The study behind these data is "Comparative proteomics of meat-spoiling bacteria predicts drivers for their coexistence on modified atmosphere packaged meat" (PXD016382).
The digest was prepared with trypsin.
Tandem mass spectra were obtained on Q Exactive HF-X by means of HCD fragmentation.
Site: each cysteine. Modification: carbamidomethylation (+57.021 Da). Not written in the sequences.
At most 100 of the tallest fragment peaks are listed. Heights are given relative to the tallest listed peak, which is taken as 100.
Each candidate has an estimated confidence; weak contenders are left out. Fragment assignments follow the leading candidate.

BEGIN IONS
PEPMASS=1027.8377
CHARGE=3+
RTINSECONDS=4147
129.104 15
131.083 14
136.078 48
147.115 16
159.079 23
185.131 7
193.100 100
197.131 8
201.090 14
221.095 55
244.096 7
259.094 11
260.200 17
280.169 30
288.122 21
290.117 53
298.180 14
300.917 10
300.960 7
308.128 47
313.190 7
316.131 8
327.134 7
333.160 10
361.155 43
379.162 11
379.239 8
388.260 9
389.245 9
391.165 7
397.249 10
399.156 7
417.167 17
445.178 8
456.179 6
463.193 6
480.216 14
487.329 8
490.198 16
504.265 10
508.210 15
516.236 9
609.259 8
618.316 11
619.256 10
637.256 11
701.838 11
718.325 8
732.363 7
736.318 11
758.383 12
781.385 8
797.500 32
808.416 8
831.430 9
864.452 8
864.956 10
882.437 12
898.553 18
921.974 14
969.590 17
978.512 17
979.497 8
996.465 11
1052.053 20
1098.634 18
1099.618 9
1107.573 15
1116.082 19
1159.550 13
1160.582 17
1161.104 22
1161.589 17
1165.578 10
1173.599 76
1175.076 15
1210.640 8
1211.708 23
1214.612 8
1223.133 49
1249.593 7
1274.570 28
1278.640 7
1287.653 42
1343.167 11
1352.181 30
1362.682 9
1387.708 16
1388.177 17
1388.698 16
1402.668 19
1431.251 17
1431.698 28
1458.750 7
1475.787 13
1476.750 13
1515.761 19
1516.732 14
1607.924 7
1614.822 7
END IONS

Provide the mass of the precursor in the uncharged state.
A neutral mass of 3080.491 Da follows from (m/z − 1.00728) × 3.

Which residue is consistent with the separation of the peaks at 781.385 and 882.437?
Observed difference: 101.052. Matching residue: threonine (T). Residue mass: 101.048.

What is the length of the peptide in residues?
It has 26 residues.

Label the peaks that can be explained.
147.115 → y_1
260.200 → y_2
389.245 → y_3
504.265 → y_4
618.316 → y_5
781.385 → y_6
882.437 → y_7
996.465 → y_8
1159.550 → y_9
1274.570 → y_10
1402.668 → y_11
701.838 → y_11²⁺
1515.761 → y_12
758.383 → y_12²⁺
1614.822 → y_13
864.452 → y_14²⁺
921.974 → y_15²⁺
978.512 → y_16²⁺
1052.053 → y_17²⁺
1116.082 → y_18²⁺
1173.599 → y_19²⁺
1223.133 → y_20²⁺
1287.653 → y_21²⁺
1352.181 → y_22²⁺
1387.708 → y_23²⁺
221.095 → b_2
308.128 → b_3
379.162 → b_4
508.210 → b_5
637.256 → b_6
736.318 → b_7
129.104 → y_1-H2O
1107.573 → y_18-NH3²⁺
1214.612 → y_20-NH3²⁺
1278.640 → y_21-H2O²⁺
1343.167 → y_22-H2O²⁺
290.117 → b_3-H2O
361.155 → b_4-H2O
490.198 → b_5-H2O
718.325 → b_7-H2O
193.100 → a_2
480.216 → a_5
609.259 → a_6
131.083 → internal SA-CO
159.079 → internal SA
201.090 → internal AE
244.096 → internal DQ
259.094 → internal EE
288.122 → internal SAE
391.165 → internal DQF
417.167 → internal SAEE
136.078 → immonium Y
864.956 → y_14²⁺+i

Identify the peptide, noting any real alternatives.
GYSAEEVDQFLDLVIKDYNTYNDEIK
Est. probability: 0.99

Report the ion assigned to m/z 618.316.
At m/z 618.316: y_5, corresponding to the last 5 residues (NDEIK), charge 1+.

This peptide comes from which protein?
Cell division protein (gpsB, A0A1D2KLB5, Brochothrix thermosphacta), residues 24 to 49.

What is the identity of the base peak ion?
Assignment for m/z 193.100: a_2, i.e. the first 2 residues (GY), charge 1+, minus CO.